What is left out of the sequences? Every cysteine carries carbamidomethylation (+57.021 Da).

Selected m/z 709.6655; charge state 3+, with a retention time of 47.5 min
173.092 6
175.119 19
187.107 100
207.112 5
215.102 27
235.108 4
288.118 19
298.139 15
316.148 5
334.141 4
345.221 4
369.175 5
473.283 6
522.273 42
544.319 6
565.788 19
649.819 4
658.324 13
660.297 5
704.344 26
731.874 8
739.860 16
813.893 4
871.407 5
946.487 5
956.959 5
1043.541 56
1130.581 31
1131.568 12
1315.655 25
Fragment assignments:
175.119	y1+ +R
345.221	y3+ +AV
473.283	y4+ +Q
544.319	y5+ +A
704.344	y6+ +C
946.487	y7+ +K(+114.04)
1043.541	y8+ +P
522.273	y8++
1130.581	y9+ +S
565.788	y9++
1315.655	y11+ +GQ
658.324	y11++
739.860	y12++ +Y
956.959	y16++
215.102	b2+ +DV
316.148	b3+ +T
649.819	y11-NH3++
298.139	b3-H2O+
369.175	b4-H2O+
187.107	a2+
173.092	int. TA
288.118	int. TAD
334.141	int. ADF
Possible identities:
1. DVTADFYGQSPK(+114.04)CAQAVR: 99%
Modified residues: a diglycine remnant of ubiquitin on K12; Formula: C90H139N27O31S; Calculated mass: 2125.9851 Da; Intensity explained: 91%; Species: Mus musculus; Precursor neutral mass: 2125.975 Da

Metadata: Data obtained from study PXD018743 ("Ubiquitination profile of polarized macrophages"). Sample origin: Mus musculus. Recorded for this sample: material: macrophages; treatment: interleukin-4; extract: K-ε-GG ubiquitin remnant peptide enrichment. Proteolytic enzyme: trypsin. Instrument: Q Exactive (fragmentation by HCD).